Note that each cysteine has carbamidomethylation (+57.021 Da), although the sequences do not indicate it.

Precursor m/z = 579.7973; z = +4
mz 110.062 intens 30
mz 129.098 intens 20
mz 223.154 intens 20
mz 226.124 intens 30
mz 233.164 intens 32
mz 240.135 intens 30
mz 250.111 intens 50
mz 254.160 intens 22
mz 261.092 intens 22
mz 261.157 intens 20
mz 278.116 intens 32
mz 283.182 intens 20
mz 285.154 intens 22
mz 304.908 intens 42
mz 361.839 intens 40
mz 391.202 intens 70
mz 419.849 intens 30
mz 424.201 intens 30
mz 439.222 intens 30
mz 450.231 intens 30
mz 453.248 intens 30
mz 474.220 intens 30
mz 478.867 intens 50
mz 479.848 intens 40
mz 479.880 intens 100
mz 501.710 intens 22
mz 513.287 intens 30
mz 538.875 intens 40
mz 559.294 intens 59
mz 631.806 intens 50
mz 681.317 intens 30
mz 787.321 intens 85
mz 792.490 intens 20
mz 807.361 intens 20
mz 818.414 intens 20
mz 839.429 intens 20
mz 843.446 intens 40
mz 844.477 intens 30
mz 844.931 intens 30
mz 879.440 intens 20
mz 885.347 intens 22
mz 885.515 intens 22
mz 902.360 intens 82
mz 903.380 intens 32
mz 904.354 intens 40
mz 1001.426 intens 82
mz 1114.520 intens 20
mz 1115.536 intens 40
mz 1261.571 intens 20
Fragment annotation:
m/z 787.321: y6+
m/z 902.360: y7+
m/z 1001.426: y8+
m/z 1114.520: y9+
m/z 1261.571: y10+
m/z 879.440: y15++
m/z 278.116: b2+
m/z 391.202: b3+
m/z 559.294: b5+
m/z 843.446: b8+
m/z 424.201: y3-NH3+
m/z 885.347: y7-NH3+
m/z 261.092: b2-NH3+
m/z 285.154: internal ING
m/z 453.248: internal PAING
Peptide call: NYLPAINGIVFLVDCADHER - 90%
Mods: only the fixed ones | Chemical formula: C103H158N28O31S | Mass error: +10.0 ppm | Intensity explained: 37% | From protein: Small COPII coat GTPase SAR1B (SAR1B, Q9Y6B6) | Location: 88-107 | Order not fixed by the main ion series: N1-Y2, P4-A5, I6-G8, I9-V10, C15-R20

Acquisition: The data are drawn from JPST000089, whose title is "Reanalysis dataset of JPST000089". Sample species: Homo sapiens. Sample details: strain: TIG-120; material: dermal fibroblast cells. Digestion was done with trypsin. MS/MS acquired on TripleTOF 5600.